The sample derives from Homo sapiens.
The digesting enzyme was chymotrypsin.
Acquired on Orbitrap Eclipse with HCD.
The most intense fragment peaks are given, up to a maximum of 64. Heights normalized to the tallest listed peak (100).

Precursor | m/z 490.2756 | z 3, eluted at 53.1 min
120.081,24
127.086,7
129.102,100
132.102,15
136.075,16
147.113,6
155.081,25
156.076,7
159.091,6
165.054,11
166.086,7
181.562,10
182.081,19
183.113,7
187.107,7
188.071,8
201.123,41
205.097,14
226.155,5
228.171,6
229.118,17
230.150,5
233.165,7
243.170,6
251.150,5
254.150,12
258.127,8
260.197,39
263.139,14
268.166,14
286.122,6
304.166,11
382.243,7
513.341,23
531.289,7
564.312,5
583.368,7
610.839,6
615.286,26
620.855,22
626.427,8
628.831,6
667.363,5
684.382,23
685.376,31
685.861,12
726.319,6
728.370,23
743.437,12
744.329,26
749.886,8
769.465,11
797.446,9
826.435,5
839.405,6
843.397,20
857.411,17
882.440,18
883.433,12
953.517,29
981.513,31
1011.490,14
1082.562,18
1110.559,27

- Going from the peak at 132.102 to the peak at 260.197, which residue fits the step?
  The distance between the peaks is 128.095, which fits the residue mass of lysine (K), 128.095.

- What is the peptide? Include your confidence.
  VEGGRTQDLPGVKL (99%)

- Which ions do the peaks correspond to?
    132.102 y1
  201.123 a2
  229.118 b2
  243.170 y2-NH3
  254.150 int(PGV)
  260.197 y2
  268.166 int(LPG)
  382.243 int(PGVK)
  513.341 y5
  620.855 y12 2+
  626.427 y6
  685.376 y13 2+
  728.370 b7
  843.397 b8
  1082.562 a11
  1110.559 b11

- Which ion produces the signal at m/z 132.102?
  m/z 132.102 represents y1, namely the last residue (L), charge 1+.